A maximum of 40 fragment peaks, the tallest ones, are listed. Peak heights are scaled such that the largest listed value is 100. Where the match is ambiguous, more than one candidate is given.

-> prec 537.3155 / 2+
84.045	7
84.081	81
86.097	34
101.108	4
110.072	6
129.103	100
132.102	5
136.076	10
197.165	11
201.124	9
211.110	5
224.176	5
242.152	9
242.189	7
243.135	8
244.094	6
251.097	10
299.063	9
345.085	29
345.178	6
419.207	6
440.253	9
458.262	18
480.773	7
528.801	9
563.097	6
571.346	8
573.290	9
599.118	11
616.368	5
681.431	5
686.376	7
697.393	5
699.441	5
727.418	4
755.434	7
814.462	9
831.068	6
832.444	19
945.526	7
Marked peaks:
132.102 y(1)
616.368 y(5)
832.444 y(7)
945.526 y(8)
242.189 b(2)
458.262 b(4)
699.441 b(6)
814.462 b(7)
242.152 y(2)-H2O
243.135 y(2)-NH3
224.176 b(2)-H2O
440.253 b(4)-H2O
681.431 b(6)-H2O
101.108 a(1)
528.801 prec-NH3++
345.178 internal SEK
84.045 immonium E-H2O
84.081 immonium K-NH3
86.097 immonium L/I
Peptide matches:
1. KLSEKIDQL (secure, 99%)
Formula: C47H84N12O16 | Calculated mass: 1072.6128 Da | Share of listed intensity explained: 48% | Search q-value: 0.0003 | Taxon: Homo sapiens

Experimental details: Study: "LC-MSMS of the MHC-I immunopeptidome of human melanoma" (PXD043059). Species sampled: Homo sapiens. The sample: extract: MHC class I immunoprecipitated peptides. The peptides were measured without protease digestion. Analysis was carried out on orbitrap.